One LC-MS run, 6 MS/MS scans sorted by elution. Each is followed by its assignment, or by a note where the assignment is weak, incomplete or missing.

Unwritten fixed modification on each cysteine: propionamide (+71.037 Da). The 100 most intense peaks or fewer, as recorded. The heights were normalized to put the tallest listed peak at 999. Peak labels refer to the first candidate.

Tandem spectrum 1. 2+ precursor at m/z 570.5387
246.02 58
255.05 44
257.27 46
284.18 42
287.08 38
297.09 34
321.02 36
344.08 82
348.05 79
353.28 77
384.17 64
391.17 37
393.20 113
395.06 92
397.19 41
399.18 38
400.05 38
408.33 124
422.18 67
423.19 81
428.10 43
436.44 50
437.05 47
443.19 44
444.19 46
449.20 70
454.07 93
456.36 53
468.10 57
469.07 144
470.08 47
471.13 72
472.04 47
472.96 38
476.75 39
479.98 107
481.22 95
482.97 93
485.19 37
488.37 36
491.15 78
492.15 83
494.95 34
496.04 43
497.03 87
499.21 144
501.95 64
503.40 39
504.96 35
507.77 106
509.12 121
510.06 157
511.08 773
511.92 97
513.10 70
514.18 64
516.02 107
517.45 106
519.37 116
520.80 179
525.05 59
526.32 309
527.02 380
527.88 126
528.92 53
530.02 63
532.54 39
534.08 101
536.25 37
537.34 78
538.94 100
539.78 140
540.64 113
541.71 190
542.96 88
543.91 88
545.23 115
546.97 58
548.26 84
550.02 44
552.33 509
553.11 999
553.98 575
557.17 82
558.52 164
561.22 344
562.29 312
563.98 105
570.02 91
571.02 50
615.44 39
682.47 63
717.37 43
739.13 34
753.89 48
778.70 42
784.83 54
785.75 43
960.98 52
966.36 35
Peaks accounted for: none
Top candidate: unknown

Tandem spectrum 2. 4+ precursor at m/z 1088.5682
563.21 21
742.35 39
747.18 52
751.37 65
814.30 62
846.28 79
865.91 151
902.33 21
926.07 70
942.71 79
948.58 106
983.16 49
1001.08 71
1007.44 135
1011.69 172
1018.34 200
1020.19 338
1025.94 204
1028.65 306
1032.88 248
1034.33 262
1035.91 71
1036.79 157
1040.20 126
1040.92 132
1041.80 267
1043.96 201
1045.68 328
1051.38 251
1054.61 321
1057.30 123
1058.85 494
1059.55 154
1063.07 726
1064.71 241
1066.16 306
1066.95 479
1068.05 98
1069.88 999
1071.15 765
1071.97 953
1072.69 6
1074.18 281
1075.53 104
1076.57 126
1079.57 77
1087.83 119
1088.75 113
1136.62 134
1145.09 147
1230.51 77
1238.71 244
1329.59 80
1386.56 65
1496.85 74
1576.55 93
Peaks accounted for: none
Top candidate: no reliable match

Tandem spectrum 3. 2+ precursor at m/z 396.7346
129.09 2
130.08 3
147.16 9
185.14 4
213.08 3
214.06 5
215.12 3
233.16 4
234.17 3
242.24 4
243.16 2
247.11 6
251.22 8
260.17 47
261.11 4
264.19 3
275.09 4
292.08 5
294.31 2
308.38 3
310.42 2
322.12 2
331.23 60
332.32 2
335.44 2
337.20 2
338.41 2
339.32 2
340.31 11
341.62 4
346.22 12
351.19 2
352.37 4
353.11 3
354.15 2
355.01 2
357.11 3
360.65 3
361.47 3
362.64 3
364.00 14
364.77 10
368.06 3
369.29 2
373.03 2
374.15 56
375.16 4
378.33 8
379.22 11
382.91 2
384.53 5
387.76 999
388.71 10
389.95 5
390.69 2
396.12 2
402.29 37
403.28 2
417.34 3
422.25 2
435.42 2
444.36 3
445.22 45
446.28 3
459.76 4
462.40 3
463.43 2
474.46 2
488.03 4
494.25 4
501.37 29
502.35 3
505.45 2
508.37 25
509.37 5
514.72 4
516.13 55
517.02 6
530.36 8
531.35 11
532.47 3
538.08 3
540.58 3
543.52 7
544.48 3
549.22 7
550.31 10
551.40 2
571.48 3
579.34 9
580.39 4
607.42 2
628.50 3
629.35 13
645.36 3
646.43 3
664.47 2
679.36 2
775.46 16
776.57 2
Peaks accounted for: y2 (260.17), y3 (331.23), y4 (402.29), y5 (501.37), b3-17 (374.15), b4-17 (445.22), b5-17 (516.13), parent-18^2 (387.76), b3-17 isotope (375.16), y4 isotope (403.28), b4-17 isotope (446.28), y5 isotope (502.35), b5-17 isotope (517.02)
Top candidate: QYVAAIK
Chance of being right: 95%
Calculated monoisotopic mass: 791.4541 Da; Stretches of unproven order: Q1-Y2, I6-K7

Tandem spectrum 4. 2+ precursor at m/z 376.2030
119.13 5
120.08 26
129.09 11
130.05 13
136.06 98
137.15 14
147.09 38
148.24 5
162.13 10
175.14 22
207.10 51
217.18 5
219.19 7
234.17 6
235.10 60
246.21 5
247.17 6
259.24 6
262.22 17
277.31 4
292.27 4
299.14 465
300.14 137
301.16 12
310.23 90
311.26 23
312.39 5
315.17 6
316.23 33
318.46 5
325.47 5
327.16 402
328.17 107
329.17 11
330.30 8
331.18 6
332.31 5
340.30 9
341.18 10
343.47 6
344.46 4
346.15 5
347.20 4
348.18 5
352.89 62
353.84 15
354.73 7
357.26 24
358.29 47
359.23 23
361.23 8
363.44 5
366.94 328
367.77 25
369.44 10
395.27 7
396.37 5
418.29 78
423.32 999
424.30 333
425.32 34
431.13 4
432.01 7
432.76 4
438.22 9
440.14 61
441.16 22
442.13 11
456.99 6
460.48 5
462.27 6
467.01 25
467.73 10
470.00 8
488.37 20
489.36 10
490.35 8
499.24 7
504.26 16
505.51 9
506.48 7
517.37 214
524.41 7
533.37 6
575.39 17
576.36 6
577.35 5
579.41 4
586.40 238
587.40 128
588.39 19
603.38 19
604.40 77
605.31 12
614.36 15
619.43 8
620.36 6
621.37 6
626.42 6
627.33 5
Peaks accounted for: y1 (147.09), y4 (418.29), y5 (517.37), y6 (604.40), b2 (235.10), y6-18 (586.40), b3-18 (316.23), a2 (207.10), parent-18^2 (366.94)
Top candidate: FSVGVDK
Chance of being right: 80%
Other contenders: SFVGVDK (confidence 10%)
Another sequence also explains some of the peaks.

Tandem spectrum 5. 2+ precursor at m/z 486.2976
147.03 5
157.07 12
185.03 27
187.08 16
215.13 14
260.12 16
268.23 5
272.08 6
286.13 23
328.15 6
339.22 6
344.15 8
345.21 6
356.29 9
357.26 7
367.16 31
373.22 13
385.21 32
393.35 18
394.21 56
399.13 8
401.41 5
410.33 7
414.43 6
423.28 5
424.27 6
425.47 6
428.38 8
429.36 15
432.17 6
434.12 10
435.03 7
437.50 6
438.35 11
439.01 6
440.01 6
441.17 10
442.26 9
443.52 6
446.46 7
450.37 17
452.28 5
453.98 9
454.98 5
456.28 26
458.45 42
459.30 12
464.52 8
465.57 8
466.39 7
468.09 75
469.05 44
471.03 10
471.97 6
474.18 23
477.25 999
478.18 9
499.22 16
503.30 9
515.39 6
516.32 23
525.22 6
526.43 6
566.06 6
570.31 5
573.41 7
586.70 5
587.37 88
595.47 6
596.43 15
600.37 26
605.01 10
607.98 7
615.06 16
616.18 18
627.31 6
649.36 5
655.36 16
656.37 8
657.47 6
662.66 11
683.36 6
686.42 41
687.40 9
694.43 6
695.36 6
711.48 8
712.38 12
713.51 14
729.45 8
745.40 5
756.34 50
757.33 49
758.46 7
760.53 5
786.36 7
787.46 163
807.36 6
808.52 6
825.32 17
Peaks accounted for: y5 (516.32), y6 (587.37), y7 (686.42), y8 (787.46), y8^2 (394.21), b2 (185.03), b3 (286.13), b5 (456.28), b4-18 (367.16), parent-18^2 (477.25), y7 isotope (687.40)
Top candidate: ALTVANAALK
Chance of being right: 95%
Calculated monoisotopic mass: 970.5811 Da; Stretches of unproven order: A1-L2, N6-K10

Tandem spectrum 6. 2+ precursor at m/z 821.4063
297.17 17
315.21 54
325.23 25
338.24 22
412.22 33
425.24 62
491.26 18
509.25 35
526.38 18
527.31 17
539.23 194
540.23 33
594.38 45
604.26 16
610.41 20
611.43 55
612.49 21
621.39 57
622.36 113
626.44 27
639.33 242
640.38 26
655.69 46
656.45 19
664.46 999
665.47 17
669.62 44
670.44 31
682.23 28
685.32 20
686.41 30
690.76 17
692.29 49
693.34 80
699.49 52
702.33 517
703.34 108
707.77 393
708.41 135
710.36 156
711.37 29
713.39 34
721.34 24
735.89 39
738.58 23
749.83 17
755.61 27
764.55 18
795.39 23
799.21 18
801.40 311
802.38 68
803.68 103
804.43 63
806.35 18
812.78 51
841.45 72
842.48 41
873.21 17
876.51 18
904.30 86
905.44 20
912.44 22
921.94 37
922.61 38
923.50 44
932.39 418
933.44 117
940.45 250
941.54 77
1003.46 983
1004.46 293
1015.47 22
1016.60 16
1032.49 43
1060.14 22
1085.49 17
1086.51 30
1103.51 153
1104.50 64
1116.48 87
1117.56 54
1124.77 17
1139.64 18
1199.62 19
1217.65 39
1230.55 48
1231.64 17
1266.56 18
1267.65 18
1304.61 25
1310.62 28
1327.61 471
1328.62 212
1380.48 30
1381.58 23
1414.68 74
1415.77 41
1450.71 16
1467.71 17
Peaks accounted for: none
Top candidate: no confident match

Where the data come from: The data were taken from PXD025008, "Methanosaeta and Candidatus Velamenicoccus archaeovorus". Experimental condition: run type: fraction series; organism: Methanosaeta and Candidatus Velamenicoccus archaeovorus (enrichment culture); material: cells; medium: methanogenic medium with limonene as carbon source; extract: 10 000 S pellet (10kS cells); fraction: gel slice 02. Proteins were subjected to digestion with trypsin. Instrument: LTQ Orbitrap Velos; fragmentation: CID. Low-resolution MS/MS; allow 0.5 m/z on fragment masses.